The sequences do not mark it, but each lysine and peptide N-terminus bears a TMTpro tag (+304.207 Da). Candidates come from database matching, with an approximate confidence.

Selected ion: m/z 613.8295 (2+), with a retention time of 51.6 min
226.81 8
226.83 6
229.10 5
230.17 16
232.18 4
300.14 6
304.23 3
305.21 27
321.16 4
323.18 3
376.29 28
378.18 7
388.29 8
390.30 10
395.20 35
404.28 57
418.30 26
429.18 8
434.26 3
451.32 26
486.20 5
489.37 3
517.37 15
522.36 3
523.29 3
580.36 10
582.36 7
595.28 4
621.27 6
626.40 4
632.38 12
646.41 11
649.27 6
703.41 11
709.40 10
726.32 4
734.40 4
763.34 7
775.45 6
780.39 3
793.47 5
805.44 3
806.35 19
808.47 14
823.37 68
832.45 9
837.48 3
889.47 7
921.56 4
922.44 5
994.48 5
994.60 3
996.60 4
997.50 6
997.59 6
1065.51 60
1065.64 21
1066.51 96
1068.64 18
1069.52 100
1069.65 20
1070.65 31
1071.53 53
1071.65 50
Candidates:
#1 VPMAEGYR - near certain
Modifications: only the fixed ones
Molecular formula: C48[13C]7H88N12[15N]2O15S
Theoretical neutral mass: 1225.6450 Da
Share of listed intensity explained: 31%
Source protein: Histidinol-phosphate aminotransferase (hisC, P60998)
Organism: Bdellovibrio bacteriovorus
Order not shown by the fragments: Y7-R8
Peak annotations: 300.14 is internal PMA, 305.21 is intact tag, 321.16 is y2-NH3, 376.29 is a1, 378.18 is y3-NH3, 395.20 is y3, 404.28 is b1, 429.18 is internal PMAE, 486.20 is internal PMAEG, 595.28 is y5, 632.38 is b3, 649.27 is internal PMAEGY, 703.41 is b4, 726.32 is y6, 806.35 is y7-NH3, 823.37 is y7, 832.45 is b5, 889.47 is b6

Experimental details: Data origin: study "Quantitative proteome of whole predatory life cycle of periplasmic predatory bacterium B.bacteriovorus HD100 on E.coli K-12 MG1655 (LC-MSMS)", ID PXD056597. Sample organism: Bdellovibrio bacteriovorus HD100. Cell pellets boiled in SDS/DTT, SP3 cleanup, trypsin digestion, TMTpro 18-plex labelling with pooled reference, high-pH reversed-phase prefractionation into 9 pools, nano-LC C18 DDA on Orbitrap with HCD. Experimental condition: strain: HD100 and K-12 MG1655; material: cell pellet; genotype: wild type; medium: Ca/HEPES buffer. Digestion protease: trypsin. Instrument | Orbitrap Fusion Lumos.